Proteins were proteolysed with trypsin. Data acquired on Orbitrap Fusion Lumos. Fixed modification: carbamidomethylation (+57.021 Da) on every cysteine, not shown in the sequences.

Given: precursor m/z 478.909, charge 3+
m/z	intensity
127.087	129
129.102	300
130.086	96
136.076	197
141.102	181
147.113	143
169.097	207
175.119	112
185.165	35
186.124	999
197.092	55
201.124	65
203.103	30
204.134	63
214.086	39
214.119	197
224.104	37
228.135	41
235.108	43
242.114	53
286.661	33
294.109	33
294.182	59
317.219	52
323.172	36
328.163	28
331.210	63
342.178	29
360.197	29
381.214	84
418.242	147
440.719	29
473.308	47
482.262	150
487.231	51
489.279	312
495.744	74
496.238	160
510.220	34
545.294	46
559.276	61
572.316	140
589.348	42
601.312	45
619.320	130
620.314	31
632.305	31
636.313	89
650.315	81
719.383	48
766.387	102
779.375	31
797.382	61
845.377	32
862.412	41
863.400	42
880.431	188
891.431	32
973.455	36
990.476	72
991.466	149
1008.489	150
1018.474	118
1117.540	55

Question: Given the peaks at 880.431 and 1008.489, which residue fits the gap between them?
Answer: That is a gap of 128.058, so it matches glutamine (Q) (residue mass 128.059).

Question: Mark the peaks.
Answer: 186.124: a2 | 129.102: y1-H2O | 214.119: b2 | 880.431: y7 | 496.238: y8-NH3++ | 482.262: y4 | 1008.489: y8 | 991.466: y8-NH3 | 147.113: y1 | 619.320: y5 | 766.387: y6 | 130.086: y1-NH3 | 381.214: y3 | 495.744: y8-H2O++ | 990.476: y8-H2O | 294.182: y2 | 197.092: b2-NH3 | 601.312: y5-H2O | 235.108: int SF | 863.400: y7-NH3 | 228.135: int VQ | 440.719: y7++ | 342.178: int NVQ | 328.163: b3

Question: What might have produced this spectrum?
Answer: NVNVQNFHTSFK [99%]